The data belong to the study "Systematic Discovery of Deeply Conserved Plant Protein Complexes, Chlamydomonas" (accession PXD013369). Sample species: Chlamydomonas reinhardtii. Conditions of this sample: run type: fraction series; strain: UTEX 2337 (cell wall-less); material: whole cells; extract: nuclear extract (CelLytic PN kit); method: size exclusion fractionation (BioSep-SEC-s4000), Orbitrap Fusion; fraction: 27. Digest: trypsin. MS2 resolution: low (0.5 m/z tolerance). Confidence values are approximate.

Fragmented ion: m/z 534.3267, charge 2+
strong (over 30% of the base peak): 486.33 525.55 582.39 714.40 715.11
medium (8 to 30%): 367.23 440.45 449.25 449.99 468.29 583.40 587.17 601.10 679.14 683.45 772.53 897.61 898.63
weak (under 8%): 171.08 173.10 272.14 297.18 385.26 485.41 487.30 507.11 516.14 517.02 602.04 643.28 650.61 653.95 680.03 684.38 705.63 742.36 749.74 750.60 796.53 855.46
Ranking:
* AVTLTPGPLAK (99%)
PTMs: none
Monoisotopic mass: 1066.6386 Da
Error: +0.2 ppm
Bonds covered: 5 of 10
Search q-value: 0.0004
Protein match: Uncharacterized protein (CHLRE_12g498150v5, A0A2K3D3E8)
Species: Chlamydomonas reinhardtii
Annotation:
y5 485.41
y6 +P 582.39
y7 +T 683.45
y8 +L 796.53
y9 +T 897.61
y9++ 449.25
b2 +AV 171.08
b3 +T 272.14
b4 +L 385.26
b5 +T 486.33
b6 +P 583.40
y9-H2O++ 440.45
b4-H2O 367.23
b5-H2O or y5-NH3 468.29
precursor-H2O++ 525.55
b5 M+1 487.30
y7 M+1 684.38
y9 M+1 898.63